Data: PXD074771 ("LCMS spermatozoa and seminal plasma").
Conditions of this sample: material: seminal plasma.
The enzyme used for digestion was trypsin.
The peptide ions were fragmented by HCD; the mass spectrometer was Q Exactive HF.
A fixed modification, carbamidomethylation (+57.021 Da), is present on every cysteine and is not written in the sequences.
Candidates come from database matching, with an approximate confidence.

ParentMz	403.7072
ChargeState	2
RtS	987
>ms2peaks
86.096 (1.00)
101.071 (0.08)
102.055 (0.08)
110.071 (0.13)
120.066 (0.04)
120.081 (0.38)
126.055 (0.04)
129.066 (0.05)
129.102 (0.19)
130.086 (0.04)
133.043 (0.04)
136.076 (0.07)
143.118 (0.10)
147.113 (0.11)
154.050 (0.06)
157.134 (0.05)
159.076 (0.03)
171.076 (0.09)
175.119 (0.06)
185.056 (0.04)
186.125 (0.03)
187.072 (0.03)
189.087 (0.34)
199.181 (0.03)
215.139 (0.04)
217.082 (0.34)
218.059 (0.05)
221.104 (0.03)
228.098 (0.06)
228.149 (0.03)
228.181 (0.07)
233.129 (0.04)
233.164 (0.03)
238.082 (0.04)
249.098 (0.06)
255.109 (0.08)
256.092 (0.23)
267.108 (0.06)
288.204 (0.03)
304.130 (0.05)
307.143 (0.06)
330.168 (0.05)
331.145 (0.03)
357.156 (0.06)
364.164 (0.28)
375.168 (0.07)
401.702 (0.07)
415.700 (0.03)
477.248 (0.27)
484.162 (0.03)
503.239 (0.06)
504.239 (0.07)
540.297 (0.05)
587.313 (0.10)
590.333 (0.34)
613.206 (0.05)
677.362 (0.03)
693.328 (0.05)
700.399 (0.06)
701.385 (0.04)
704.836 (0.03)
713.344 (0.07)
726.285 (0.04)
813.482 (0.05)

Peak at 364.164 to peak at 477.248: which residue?
A difference of 113.084 is observed; it matches leucine or isoleucine (L/I), residue mass 113.084.

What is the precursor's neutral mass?
Mass (neutral) 805.400 Da, computed as (m/z − 1.00728) × 2.

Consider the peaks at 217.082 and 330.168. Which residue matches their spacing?
The two peaks differ by 113.086; this matches leucine or isoleucine (L/I), residue mass 113.084.

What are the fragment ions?
147.113: y1, 307.143: y2, 364.164: y3, 477.248: y4, 590.333: y5, 217.082: b2, 330.168: b3, 129.102: y1-H2O, 130.086: y1-NH3, 189.087: a2, 218.059: int(GC), 331.145: int(LGC), 86.096: immonium L/I, 102.055: immonium E, 133.043: immonium C(cam)

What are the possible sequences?
SELLGCK
Assignment confidence: 0.98

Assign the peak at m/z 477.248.
m/z 477.248 is due to y4, that is, the last 4 residues (LGCK), charge 1+.

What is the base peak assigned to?
Ion immonium L/I is the peak at m/z 86.096: the immonium ion of leucine or isoleucine.

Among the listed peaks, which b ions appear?
b2 and b3.

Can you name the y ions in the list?
y1, y2, y3, y4 and y5.